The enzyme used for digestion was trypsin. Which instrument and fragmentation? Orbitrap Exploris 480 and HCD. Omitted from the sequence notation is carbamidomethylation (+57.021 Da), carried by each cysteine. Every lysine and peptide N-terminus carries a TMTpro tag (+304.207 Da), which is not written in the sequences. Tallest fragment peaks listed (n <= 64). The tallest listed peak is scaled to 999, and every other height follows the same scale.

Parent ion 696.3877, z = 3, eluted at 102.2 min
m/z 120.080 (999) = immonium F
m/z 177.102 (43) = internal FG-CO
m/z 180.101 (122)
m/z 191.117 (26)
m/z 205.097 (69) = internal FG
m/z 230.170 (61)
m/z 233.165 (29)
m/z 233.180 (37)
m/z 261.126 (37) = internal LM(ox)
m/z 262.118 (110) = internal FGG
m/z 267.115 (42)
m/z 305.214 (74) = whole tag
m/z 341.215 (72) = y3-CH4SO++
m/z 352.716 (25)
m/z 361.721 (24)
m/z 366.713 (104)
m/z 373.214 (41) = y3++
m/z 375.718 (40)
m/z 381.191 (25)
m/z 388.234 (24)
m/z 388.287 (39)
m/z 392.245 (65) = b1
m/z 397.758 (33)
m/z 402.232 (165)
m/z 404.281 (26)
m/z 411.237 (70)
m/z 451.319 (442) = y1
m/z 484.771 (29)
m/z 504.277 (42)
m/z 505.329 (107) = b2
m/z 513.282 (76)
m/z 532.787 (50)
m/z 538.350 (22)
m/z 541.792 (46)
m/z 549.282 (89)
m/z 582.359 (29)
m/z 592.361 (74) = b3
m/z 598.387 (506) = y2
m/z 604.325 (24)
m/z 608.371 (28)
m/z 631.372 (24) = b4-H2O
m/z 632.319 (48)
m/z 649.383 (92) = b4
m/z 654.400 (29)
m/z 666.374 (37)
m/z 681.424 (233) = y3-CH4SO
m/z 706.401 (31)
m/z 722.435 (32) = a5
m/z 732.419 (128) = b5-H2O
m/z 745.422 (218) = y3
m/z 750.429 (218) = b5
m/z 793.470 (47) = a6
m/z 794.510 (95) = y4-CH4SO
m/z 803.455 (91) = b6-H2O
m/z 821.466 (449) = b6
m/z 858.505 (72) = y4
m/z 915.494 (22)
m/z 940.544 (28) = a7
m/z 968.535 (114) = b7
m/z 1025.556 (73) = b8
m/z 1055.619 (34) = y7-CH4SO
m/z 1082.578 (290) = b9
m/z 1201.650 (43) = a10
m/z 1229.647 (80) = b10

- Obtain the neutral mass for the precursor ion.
  It is 2086.141 Da, since (m/z − 1.00728) × 3 gives that value.

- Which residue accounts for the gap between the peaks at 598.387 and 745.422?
  The residue mass of methionine (M) with oxidation is 147.035, which matches the gap of 147.035.

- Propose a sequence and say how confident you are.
  SLSGTAFGGFLM(ox)FK
Est. probability: 99%

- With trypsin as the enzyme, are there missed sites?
  No missed sites.

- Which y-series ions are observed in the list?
  y1, y2, y3 and y4.

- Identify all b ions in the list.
  b1, b2, b3, b4, b5, b6, b7, b8, b9 and b10.

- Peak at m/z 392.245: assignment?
  The ion b1 gives the peak at m/z 392.245; it corresponds to the first residue (S), charge 1+.